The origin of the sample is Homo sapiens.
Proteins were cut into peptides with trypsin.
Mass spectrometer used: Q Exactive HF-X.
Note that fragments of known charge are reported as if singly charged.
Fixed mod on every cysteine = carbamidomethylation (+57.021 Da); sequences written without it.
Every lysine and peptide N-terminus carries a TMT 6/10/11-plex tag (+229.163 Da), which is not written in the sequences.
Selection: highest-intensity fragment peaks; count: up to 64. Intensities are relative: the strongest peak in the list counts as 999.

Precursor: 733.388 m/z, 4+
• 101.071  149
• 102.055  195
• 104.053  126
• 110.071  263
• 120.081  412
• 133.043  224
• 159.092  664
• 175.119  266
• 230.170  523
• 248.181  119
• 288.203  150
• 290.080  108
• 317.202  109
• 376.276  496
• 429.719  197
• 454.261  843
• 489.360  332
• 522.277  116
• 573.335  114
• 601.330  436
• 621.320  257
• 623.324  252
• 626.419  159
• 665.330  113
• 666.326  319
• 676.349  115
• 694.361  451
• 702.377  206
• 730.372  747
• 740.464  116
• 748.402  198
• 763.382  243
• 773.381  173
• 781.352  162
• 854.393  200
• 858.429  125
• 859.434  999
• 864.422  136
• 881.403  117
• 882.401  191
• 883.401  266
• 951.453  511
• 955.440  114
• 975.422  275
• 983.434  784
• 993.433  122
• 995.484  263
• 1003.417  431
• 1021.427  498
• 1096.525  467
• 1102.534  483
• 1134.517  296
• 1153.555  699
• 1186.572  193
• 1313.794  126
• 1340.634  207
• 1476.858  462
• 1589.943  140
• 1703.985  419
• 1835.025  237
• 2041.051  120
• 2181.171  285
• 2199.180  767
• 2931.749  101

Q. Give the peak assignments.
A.
imm. E 102.055
imm. M 104.053
imm. H 110.071
imm. C(cam) 133.043
whole tag 230.170
y1 376.276
y2 489.360
b2 522.277
b3 623.324
y3 626.419
b4-H2O 676.349
b4 694.361
y4 740.464
b5 854.393
a6 955.440
b6 983.434
b7 1096.525
y7 1313.794
y8 1476.858
y9 1589.943
y10 1703.985
y11 1835.025

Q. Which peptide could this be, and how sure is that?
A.
1) EYTACELMNIYKTDNHLK 99%

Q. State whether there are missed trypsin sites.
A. Total missed: 1 (after K12).

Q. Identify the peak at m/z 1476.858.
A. m/z 1476.858 corresponds to y8, i.e. the last 8 residues (YKTDNHLK), charge 1+.

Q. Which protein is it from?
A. Phenylalanine--tRNA ligase beta subunit (FARSB, Q9NSD9), residues 191 to 208.

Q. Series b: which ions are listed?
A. b2, b3, b4, b5, b6 and b7.